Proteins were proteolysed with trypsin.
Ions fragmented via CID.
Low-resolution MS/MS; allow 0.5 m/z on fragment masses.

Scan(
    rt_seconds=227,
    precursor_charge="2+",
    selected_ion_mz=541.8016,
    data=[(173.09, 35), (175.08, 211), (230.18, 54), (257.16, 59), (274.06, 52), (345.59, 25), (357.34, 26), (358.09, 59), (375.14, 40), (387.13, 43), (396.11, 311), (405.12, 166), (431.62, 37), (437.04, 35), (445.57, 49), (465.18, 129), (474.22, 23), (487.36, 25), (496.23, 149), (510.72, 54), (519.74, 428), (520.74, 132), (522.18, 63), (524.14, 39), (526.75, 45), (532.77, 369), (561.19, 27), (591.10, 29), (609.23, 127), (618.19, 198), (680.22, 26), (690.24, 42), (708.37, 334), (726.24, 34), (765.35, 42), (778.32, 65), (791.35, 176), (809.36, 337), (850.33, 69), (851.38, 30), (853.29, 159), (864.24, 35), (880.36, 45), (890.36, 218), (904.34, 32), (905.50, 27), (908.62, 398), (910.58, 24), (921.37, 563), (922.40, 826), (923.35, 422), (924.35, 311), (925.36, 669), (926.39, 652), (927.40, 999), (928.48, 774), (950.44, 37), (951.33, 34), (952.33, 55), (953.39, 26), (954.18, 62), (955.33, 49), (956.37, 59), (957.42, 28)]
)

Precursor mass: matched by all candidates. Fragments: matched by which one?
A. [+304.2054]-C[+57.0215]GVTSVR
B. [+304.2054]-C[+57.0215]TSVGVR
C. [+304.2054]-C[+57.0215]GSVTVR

C, namely [+304.2054]-C[+57.0215]GSVTVR.

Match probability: 99%
Matched peaks: 175.08 = y1, 257.16 = y2-NH3, 274.06 = y2, 358.09 = y3-NH3, 375.14 = y3, 465.18 = b1, 474.22 = y4, 522.18 = b2, 532.77 = precursor-H2O++, 561.19 = y5, 609.23 = b3, 618.19 = y6, 690.24 = b4-H2O, 708.37 = b4, 791.35 = b5-H2O, 809.36 = b5, 890.36 = b6-H2O